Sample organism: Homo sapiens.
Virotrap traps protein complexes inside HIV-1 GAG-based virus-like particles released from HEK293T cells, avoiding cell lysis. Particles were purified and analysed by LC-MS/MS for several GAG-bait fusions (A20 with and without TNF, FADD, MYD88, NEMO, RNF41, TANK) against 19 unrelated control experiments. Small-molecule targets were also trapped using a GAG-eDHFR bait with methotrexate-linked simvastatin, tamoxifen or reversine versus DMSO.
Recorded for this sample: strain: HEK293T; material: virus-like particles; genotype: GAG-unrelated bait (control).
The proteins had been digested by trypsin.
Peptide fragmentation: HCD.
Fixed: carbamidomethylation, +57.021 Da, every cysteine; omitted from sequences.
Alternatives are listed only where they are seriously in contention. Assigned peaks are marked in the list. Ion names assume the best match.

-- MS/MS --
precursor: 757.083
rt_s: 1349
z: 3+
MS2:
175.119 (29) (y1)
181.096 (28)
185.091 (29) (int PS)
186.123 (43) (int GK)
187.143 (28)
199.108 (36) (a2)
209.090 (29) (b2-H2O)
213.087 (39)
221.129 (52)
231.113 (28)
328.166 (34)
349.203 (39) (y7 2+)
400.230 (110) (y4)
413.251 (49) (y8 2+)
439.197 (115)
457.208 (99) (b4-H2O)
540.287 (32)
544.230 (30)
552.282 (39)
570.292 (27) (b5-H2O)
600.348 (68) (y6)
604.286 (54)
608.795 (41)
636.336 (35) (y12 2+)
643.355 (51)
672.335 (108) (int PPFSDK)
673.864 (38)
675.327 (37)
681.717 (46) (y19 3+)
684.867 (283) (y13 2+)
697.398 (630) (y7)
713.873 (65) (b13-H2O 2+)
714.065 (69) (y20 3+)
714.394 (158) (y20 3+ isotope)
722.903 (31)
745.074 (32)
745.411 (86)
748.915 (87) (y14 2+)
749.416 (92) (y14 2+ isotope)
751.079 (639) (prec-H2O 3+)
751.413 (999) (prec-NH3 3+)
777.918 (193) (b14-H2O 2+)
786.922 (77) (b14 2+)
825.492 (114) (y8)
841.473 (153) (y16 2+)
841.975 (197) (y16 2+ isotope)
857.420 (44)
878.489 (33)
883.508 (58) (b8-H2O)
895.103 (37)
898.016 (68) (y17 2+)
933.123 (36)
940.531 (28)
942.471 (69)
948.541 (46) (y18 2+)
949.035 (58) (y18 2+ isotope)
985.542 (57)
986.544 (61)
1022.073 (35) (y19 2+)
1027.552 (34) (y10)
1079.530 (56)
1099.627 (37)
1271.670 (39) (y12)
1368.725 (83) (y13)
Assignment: EPFTLGKKPPFSDKPSIPAGR (secure)
Theoretical neutral mass: 2268.2267 Da
Share of listed intensity explained: 80%
Source protein: Lymphocyte cytosolic protein 2 (LCP2, Q13094)
Protein's organism: Homo sapiens
Neutral mass: 2268.227 Da
Order not shown by the fragments: G6-K7, P10-F11, S12-D13, S16-I17, P18-G20